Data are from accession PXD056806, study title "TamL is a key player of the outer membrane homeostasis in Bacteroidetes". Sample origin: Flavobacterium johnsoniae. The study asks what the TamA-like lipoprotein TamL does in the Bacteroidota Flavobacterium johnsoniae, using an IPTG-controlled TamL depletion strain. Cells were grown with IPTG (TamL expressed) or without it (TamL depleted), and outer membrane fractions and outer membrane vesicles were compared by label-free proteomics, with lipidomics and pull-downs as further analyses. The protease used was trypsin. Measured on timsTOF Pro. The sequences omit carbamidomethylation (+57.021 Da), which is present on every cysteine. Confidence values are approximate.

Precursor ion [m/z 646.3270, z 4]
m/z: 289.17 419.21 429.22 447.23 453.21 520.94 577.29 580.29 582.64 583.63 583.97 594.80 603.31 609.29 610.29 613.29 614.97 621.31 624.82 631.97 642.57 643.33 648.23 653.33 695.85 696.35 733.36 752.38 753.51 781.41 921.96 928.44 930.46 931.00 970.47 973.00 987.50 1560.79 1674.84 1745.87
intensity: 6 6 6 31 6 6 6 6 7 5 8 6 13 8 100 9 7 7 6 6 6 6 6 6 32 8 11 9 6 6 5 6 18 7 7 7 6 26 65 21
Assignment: IRLTGSYYHNANLGNANIYSANR (good)
Mods: none | Molecular formula: C112H172N36O35 | Error: +0.1 ppm | Bonds covered: 10 of 22 | From protein: Porin (SAMN05444388_101124, A0A1M5FVJ1) | Measured neutral mass: 2581.279 Da | Residues whose order the peaks leave open: I1-N10, A11-N12, S20-A21, N22-R23
Marked peaks:
| m/z | ion |
|---|---|
| 289.17 | y2 +NR |
| 447.23 | y4 +SA |
| 610.29 | y5 +Y |
| 419.21 | y7 2+ +NI |
| 603.31 | b10 2+ |
| 695.85 | b12 2+ +AN |
| 752.38 | b13 2+ +L |
| 1560.79 | b14 +G |
| 520.94 | b14 3+ |
| 1674.84 | b15 +N |
| 1745.87 | b16 +A |
| 582.64 | b16 3+ |
| 930.46 | b17 2+ +N |
| 429.22 | y4-H2O |
| 594.80 | b10-NH3 2+ |
| 921.96 | b17-NH3 2+ |